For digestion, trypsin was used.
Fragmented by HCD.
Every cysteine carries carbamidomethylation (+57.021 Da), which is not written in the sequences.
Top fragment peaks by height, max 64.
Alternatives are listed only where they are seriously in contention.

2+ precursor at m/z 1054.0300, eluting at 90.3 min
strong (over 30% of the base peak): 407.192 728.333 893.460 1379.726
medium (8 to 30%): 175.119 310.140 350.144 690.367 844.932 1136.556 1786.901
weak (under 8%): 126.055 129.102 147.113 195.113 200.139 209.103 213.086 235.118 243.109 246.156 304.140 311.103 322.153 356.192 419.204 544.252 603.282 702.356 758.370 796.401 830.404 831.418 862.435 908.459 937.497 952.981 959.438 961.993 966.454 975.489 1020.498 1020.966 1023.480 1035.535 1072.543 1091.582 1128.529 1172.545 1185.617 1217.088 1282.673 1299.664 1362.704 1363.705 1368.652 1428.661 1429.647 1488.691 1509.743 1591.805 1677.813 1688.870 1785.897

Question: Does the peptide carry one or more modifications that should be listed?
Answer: None to report.

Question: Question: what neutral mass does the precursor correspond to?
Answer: 2106.045 Da. Working: subtract the proton mass 1.00728 from the m/z, then multiply by 2.

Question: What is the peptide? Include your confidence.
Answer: PSHPPPDPPILEGAVGGNEAR
Confidence in the match: almost certain, 99%
Next best: none

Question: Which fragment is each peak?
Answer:
y1	175.119
internal-PP	195.113
internal-PD	213.086
internal-HP	235.118
y2	246.156
b3-18	304.140
internal-PPD	310.140
b3	322.153
internal-PPPD	407.192
b4	419.204
y6	603.282
y14^2	690.367
y7	702.356
b7	728.333
y16^2	796.401
y9	830.404
y17^2	844.932
y18^2	893.460
y19-18^2	952.981
y10	959.438
y19^2	961.993
b10	1035.535
y11	1072.543
y12	1185.617
y13	1282.673
y14-17	1362.704
y14-17+i	1363.705
y14	1379.726
y16	1591.805
y17	1688.870
y18	1785.897
y18+i	1786.901

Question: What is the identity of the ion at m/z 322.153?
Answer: You are looking at b3 at m/z 322.153, which corresponds to the first 3 residues (PSH), charge 1+.